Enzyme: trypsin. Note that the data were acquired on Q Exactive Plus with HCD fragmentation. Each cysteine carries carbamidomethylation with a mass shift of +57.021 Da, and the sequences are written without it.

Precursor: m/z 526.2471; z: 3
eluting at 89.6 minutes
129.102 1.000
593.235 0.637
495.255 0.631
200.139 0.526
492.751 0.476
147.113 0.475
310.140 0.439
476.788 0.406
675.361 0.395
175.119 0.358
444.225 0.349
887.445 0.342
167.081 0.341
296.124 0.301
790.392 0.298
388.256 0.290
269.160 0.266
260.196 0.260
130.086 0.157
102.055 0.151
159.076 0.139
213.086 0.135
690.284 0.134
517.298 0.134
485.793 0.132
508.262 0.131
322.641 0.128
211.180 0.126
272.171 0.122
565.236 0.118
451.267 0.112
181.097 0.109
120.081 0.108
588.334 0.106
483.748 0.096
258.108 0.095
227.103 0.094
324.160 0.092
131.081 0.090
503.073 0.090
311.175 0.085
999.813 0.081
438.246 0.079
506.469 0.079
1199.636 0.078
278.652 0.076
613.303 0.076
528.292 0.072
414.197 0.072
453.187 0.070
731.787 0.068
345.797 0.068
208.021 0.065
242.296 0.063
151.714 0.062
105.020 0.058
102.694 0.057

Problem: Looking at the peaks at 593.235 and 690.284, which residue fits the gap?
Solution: The interval measures 97.049 and matches proline (P), residue mass 97.053.

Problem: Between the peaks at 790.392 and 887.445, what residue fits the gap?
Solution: The gap equals 97.053 and corresponds to proline (P), which has a residue mass of 97.053.

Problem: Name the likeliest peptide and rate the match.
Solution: KAS(+79.97)PEPPDSAEGALK (0.99)

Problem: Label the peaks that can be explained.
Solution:
147.11 → y1 +K
260.20 → y2 +L
388.26 → y4 +GA
517.30 → y5 +E
588.33 → y6 +A
675.36 → y7 +S
790.39 → y8 +D
887.45 → y9 +P
444.23 → y9++
492.75 → y10++ +P
200.14 → b2 +KA
593.24 → b5 +S(+79.97)PE
690.28 → b6 +P
129.10 → y1-H2O
130.09 → y1-NH3
483.75 → y10-H2O++
269.16 → b3-H3PO4
495.26 → b5-H3PO4
565.24 → a5
131.08 → internal SA-CO
159.08 → internal SA
213.09 → internal PD
227.10 → internal PE
258.11 → internal AEG
310.14 → internal PPD
102.06 → imm(E)